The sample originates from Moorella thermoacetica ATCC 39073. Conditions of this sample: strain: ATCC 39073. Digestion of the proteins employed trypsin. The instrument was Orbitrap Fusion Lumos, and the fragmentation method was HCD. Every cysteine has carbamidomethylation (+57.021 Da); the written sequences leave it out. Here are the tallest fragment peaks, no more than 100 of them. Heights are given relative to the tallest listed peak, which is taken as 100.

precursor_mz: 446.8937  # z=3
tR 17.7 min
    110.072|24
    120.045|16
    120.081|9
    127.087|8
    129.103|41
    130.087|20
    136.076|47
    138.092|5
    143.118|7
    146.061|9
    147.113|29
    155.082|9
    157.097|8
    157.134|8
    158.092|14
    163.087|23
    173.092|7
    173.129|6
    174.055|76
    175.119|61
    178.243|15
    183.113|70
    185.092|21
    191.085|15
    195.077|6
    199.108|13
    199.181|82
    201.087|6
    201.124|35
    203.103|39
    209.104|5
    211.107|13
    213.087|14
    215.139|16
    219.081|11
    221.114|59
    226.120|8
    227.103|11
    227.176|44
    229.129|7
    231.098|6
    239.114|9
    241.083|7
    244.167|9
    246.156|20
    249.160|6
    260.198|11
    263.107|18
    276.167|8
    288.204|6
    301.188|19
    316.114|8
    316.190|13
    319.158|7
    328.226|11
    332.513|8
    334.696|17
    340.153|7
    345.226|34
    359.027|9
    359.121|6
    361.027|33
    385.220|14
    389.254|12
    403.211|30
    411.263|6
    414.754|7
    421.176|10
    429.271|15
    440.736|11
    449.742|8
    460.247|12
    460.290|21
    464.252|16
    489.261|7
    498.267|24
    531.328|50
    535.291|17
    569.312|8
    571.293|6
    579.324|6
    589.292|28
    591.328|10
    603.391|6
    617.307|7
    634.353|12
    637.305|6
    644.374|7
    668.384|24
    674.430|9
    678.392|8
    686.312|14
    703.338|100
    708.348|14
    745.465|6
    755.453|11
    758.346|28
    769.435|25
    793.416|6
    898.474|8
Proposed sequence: EVDPETHAAITR 99%
Modified residues: none
Chemical formula: C56H91N17O21
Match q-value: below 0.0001
Protein match: Chromosome segregation DNA-binding protein (Moth_2515, Q2RFJ2)
Residues: 18-29
Observed mass: 1337.659 Da
Residues the ladder does not order: E1-D3
Matched peaks:
  110.072 imm. H
  158.092 y1-NH3
  175.119 y1
  201.124 a2
  211.107 b2-H2O
  276.167 y2
  332.513 y9 3+
  334.696 y6 2+
  385.220 y7 2+
  389.254 y3
  440.736 y8-H2O 2+
  449.742 y8 2+
  460.290 y4
  489.261 y9-H2O 2+
  498.267 y9 2+
  531.328 y5
  668.384 y6
  769.435 y7
  898.474 y8
Another precursor seems to contribute: EEVAYGPK, charge 2, m/z 446.73; its peaks: y1 147.113, y2 244.167, y3 301.188, y4 464.252, y5 535.291, y6 634.353